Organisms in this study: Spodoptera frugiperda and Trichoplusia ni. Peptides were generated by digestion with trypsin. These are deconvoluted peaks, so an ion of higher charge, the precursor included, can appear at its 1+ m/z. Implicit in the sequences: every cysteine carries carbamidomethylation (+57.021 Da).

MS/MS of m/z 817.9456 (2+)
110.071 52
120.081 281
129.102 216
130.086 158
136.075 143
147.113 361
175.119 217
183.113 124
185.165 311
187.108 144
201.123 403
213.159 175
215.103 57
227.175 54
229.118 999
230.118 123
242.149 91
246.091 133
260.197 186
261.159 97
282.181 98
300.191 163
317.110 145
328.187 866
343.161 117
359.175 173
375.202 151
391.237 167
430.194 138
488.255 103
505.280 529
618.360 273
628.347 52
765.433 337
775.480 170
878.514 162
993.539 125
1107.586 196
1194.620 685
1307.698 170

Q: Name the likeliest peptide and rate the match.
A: LDVLSNDLFINMLK (prob. 0.99)

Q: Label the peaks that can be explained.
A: 120.081 -> F immonium, 129.102 -> y1-H2O, 130.086 -> y1-NH3, 147.113 -> y1, 185.165 -> int VL-CO, 187.108 -> int DV-CO, 201.123 -> a2, 213.159 -> int VL, 215.103 -> int DV, 229.118 -> b2, 246.091 -> int NM, 260.197 -> y2, 261.159 -> int LF, 300.191 -> a3, 317.110 -> int SND, 328.187 -> b3, 343.161 -> int NDL, 359.175 -> int INM, 375.202 -> int FIN, 391.237 -> y3, 430.194 -> int LSND, 488.255 -> y4-NH3, 505.280 -> y4, 618.360 -> y5, 765.433 -> y6, 878.514 -> y7, 993.539 -> y8, 1107.586 -> y9, 1194.620 -> y10, 1307.698 -> y11

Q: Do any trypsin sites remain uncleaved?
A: No, none.

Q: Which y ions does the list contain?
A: y1, y2, y3, y4, y5, y6, y7, y8, y9, y10 and y11.

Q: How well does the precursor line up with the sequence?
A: The calculated m/z comes out at 817.9447, for an error of +1.0 ppm.